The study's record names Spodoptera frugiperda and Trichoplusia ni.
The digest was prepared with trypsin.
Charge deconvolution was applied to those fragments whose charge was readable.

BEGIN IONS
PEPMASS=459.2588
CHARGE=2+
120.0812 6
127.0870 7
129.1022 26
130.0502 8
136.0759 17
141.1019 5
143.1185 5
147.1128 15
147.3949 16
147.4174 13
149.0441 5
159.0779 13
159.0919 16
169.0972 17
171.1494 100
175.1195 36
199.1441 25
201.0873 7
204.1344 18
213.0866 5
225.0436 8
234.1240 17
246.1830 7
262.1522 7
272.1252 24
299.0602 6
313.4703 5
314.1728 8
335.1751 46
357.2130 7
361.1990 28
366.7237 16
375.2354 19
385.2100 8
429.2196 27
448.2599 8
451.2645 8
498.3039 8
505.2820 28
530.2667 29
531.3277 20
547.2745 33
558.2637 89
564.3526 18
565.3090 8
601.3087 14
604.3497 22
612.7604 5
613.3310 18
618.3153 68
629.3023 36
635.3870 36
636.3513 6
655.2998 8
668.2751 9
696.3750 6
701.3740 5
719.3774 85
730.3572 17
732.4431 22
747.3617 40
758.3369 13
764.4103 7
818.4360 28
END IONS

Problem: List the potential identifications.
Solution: VVDVGIMGK (confidence 99%)

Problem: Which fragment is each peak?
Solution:
* 129.10 = y1-H2O
* 147.11 = y1
* 171.15 = a2
* 199.14 = b2
* 204.13 = y2
* 272.13 = int DVG
* 314.17 = b3
* 335.18 = y3
* 385.21 = int DVGI
* 448.26 = y4
* 505.28 = y5
* 604.35 = y6
* 696.38 = b7-H2O
* 719.38 = y7

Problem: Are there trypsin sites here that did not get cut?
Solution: No missed cleavages.

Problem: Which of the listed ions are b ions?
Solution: b2 and b3.

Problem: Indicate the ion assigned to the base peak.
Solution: The identity of the m/z 171.1494 peak is a2: the first 2 residues (VV), charge 1+, minus CO.